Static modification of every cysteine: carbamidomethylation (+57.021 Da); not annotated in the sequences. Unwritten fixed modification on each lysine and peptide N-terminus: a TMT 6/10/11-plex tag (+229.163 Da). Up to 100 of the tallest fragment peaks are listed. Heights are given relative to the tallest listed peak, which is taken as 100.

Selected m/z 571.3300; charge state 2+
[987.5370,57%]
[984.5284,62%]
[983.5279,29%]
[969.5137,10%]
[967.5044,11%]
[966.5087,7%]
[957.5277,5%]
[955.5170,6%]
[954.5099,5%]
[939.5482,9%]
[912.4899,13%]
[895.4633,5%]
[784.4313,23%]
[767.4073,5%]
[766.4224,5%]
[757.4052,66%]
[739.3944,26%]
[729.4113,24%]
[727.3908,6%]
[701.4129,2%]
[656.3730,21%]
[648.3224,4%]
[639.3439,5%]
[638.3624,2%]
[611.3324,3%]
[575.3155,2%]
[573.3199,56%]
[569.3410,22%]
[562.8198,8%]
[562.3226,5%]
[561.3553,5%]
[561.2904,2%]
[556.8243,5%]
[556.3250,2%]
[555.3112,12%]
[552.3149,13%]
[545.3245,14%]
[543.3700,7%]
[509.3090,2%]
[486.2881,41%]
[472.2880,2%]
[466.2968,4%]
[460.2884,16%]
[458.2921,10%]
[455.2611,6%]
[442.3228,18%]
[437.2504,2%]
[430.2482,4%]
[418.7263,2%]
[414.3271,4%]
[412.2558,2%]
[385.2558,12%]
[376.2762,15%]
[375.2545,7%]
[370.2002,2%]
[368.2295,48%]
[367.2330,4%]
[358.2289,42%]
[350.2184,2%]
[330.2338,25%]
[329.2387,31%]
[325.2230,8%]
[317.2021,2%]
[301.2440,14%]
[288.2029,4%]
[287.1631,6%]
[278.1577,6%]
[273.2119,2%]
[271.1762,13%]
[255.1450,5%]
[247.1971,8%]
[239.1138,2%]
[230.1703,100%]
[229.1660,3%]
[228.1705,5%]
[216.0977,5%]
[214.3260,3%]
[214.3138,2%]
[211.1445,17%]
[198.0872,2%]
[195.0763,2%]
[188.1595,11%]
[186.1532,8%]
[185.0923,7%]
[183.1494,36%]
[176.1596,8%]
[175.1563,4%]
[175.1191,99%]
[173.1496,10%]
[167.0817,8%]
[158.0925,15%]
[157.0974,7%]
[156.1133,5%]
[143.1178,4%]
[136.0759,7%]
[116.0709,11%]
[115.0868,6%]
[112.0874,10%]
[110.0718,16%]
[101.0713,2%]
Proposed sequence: QQSPSPIR
Confidence: firm, 99%
Also possible: nothing close
Formula: C46[13C]4H85N14[15N]O15; Theoretical neutral mass: 1140.6454 Da; Precursor mass error: +0.0 ppm; Matched intensity: 61%; Backbone bonds with an ion: 7 of 7; Protein match: Titin (Ttn, A2ASS6); Residues: 279-286; Protein's organism: Mus musculus; Observed mass: 1140.645 Da; Residues the ladder does not order: none
Peaks accounted for: y1 (175.1191); y2 (288.2029); y3 (385.2558); y4 (472.2880); y5 (569.3410); y6 (656.3730); y7 (784.4313); b1 (358.2289); b2 (486.2881); b3 (573.3199); b5 (757.4052); y1-NH3 (158.0925); y2-NH3 (271.1762); y3-NH3 (368.2295); y4-NH3 (455.2611); y5-NH3 (552.3149); y6-H2O (638.3624); y6-NH3 (639.3439); y7-H2O (766.4224); y7-NH3 (767.4073); b3-H2O (555.3112); b5-H2O (739.3944); a1 (330.2338); a2 (458.2921); a3 (545.3245); a5 (729.4113); parent-H2O 2+ (562.3226); parent-NH3 2+ (562.8198); internal-SP-CO (157.0974); internal-SP-H2O (167.0817); internal-PI-CO (183.1494); internal-SP (185.0923); internal-QS-H2O (198.0872); internal-PI (211.1445); internal-QS (216.0977); imm(Q) (101.0713); imm(R-NH3) (112.0874); cleaved tag (230.1703)

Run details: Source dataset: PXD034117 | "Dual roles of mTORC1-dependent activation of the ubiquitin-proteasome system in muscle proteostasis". The sample comes from Mus musculus. Sample details: material: skeletal muscle. The digesting enzyme was trypsin. What were the spectra measured on? Q Exactive HF.